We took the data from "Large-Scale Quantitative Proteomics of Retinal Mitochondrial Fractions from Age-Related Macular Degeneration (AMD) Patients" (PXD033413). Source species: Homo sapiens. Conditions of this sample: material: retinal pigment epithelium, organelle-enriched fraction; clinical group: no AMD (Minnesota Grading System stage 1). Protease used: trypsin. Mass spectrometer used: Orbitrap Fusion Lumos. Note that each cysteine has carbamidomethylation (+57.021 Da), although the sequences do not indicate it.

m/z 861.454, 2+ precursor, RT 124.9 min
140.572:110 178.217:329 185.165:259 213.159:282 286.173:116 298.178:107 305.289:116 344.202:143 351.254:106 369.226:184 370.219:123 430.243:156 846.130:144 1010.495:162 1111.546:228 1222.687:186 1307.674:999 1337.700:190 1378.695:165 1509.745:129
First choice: VLMAPVTFFNATPTGR (confidence 90%)
Modified residues: none
Formula: C79H124N20O21S
Theoretical neutral mass: 1720.8971 Da
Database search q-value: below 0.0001
From protein: ATP-binding cassette sub-family C member 10 (ABCC10, Q5T3U5)
Position in protein: 1008-1023
Organism: Homo sapiens
Precursor neutral mass: 1720.893 Da
Labelled peaks:
185.165 → a2
213.159 → b2
344.202 → b3
430.243 → y4
1010.495 → y9
1111.546 → y10
1307.674 → y12
1378.695 → y13
1509.745 → y14